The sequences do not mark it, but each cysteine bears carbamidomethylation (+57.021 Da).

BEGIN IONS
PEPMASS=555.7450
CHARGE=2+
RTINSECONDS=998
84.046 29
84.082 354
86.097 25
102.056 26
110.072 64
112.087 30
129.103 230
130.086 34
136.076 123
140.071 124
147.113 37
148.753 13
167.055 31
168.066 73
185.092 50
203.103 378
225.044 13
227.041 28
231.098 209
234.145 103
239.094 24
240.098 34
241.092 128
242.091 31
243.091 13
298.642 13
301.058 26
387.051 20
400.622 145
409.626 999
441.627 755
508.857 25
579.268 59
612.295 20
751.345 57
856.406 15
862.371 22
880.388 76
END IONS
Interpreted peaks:
147.113	y1 +K
234.145	y2 +S
579.268	y5 +TDE
751.345	y7 +AT
880.388	y8 +E
231.098	b2 +TE
129.103	y1-H2O
130.086	y1-NH3
203.103	a2
84.046	immonium E-H2O
84.082	immonium K-NH3
102.056	immonium E
Proposed peptides: {"TEEATTDESK": 0.99}
Monoisotopic mass: 1109.4724 Da; Precursor error: +2.7 ppm; Share of listed intensity explained: 36%; Protein match: Signal peptide peptidase (SPP, O81062); Species: Arabidopsis thaliana; Neutral mass: 1109.475 Da; Stretches of unproven order: T1-E2, A4-T5, T6-E8

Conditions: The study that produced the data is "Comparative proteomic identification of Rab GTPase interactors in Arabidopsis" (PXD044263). The material is from Arabidopsis thaliana. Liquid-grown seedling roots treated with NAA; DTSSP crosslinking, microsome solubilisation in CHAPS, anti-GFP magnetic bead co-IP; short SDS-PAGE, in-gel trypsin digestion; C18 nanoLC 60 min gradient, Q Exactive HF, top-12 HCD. Sample details: strain: Col-0; material: roots; treatment: naphthyl acetic acid; dose: 5 µM; time: 3 days after treatment (17 days growth); medium: 0.3x Murashige and Skoog, 1% sucrose, liquid; extract: anti-GFP co-immunoprecipitation of crosslinked microsomes. Protease: trypsin.